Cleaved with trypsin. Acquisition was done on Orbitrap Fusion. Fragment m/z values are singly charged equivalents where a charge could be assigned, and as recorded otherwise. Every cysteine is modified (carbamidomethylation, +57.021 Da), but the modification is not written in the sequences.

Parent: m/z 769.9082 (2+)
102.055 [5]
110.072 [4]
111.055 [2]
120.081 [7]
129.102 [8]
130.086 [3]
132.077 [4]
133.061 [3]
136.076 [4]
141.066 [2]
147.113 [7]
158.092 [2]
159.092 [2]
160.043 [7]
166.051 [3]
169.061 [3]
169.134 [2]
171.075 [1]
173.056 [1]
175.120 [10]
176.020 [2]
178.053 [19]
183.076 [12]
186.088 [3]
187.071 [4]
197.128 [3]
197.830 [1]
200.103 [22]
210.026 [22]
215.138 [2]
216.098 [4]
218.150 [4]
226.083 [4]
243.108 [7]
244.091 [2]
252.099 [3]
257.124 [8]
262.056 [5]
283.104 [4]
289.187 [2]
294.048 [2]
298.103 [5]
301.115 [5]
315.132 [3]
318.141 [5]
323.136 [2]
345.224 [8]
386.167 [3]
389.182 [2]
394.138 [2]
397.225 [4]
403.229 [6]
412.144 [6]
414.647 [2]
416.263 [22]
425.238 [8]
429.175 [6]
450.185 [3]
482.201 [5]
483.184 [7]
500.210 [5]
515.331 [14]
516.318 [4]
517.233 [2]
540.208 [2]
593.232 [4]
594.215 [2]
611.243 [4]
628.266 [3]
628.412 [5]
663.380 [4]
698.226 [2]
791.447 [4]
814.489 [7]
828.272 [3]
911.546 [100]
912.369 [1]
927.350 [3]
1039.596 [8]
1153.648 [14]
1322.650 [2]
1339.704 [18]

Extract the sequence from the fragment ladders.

The precursor, m/z 769.9082 with charge state 2+, has neutral mass 1537.802 Da.

y-ion ladder, read starting at the C-terminus, from H2O plus a proton (19.018):
y1 175.120: +156.102 = R
y3 345.224: +170.104 = a gap (could be A + V, or G + L/I, in either order)
y4 416.263: +71.039 = A
y5 515.331: +99.068 = V
y6 628.412: +113.081 = L/I
y7 814.489: +186.077 = W
y8 911.546: +97.057 = P
y9 1039.596: +128.050 = Q
y10 1153.648: +114.052 = N
y12 1339.704: +186.056 = a gap (could be A + D, or E + G, in either order)
The whole peptide (MH+) lies 199.11 above the last y ion, matching a gap (could be A + Q, in either order)

b-ion series, N-terminus onward, starting at 1.007 (a proton):
b2 200.103: +199.096 = a gap (could be A + Q, in either order)
b3 257.124: +57.021 = G
b4 386.167: +129.043 = E
b5 500.210: +114.043 = N
b6 628.266: +128.056 = Q

The steps fix <gap 199.096>GENQPWLVA<gap 170.104>R, where a mass stands for residues that they leave open. Leu and Ile weigh the same, so both are written L.

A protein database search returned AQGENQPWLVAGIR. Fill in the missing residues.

AQ weighs 199.096, for the gap of 199.096.
GI weighs 170.106, for the gap of 170.104.
The whole peptide comes to 1537.800 Da, against 1537.802 measured.

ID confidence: 0.99
Identified fragments:
  102.06 E immonium
  158.09 y1-NH3
  159.09 W immonium
  169.06 GE-H2O internal
  175.12 y1
  183.08 b2-NH3
  186.09 QG internal
  187.07 GE internal
  200.10 b2
  216.10 EN-CO internal
  226.08 EN-H2O internal
  243.11 NQ internal
  244.09 EN internal
  257.12 b3
  283.10 GEN-H2O internal
  301.12 GEN internal
  315.13 QGE internal
  345.22 y3
  386.17 b4
  397.23 PWL internal
  416.26 y4
  429.18 QGEN internal
  482.20 b5-H2O
  483.18 b5-NH3
  500.21 b5
  515.33 y5
  611.24 b6-NH3
  628.27 b6
  628.41 y6
  814.49 y7
  911.55 y8
  1039.60 y9
  1153.65 y10
  1339.70 y12